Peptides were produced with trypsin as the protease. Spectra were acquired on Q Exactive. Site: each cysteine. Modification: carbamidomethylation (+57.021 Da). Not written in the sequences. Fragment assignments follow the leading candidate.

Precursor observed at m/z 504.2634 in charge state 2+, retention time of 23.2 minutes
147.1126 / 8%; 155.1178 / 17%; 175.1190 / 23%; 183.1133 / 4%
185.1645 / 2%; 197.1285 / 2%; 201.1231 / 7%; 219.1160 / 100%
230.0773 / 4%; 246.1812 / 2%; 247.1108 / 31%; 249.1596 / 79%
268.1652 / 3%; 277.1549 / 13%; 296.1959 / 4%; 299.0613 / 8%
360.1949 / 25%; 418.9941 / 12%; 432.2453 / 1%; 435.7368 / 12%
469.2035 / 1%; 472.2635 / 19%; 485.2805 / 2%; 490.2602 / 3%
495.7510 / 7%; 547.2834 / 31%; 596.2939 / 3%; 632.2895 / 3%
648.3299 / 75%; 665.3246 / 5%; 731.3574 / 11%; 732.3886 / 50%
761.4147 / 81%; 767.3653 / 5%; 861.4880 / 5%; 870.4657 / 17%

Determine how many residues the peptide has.
Number of residues: 9.

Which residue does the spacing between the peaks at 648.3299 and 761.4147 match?
The gap amounts to 113.0848; the matching residue is leucine or isoleucine (L/I) at residue mass 113.0841.

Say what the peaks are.
y1 175.1190 | y4 490.2602 | y5 547.2834 | y6 648.3299 | y7 761.4147 | b2 247.1108 | b3 360.1949 | b2-CH4SO 183.1133 | b3-CH4SO 296.1959 | a2 219.1160 | precursor-CH4SO++ 472.2635 | precursor-NH3++ 495.7510

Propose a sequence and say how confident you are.
M(ox)VLTGSVQ(deam)R [very strong]

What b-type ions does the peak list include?
b2 and b3.

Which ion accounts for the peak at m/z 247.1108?
At m/z 247.1108: b2, corresponding to the first 2 residues (MV), charge 1+.

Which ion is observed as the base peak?
The ion a2 accounts for m/z 219.1160: the first 2 residues (MV), charge 1+, minus CO.